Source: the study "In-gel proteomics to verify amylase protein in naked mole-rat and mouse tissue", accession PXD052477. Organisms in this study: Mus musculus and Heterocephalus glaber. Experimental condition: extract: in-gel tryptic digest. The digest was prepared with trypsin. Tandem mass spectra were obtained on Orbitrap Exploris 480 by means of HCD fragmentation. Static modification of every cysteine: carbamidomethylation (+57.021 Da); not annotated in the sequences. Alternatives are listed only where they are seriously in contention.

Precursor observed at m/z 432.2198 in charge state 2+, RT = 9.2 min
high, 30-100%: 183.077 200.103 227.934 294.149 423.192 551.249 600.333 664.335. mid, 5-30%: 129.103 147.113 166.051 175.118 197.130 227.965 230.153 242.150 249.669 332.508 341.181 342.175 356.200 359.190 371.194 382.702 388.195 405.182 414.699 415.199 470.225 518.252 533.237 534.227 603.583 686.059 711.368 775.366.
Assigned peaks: y1-H2O 129.103; y1 147.113; b2-NH3 183.077; b2 200.103; int(QI) 242.150; y2 294.149; int(IQE) 371.194; y3-H2O 405.182; y3 423.192; y4-H2O 533.237; y4-NH3 534.227; y4 551.249; y5-CH4SO 600.333; y5 664.335; y6-NH3 775.366
Proposed peptide: AQIQEM(+15.99)K
Confidence: strong
Runners-up: nothing close
Elemental formula: C35H62N10O13S
Mass error: +3.7 ppm
Matched intensity: 61%
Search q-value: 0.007
Residues the ladder does not order: A1-Q2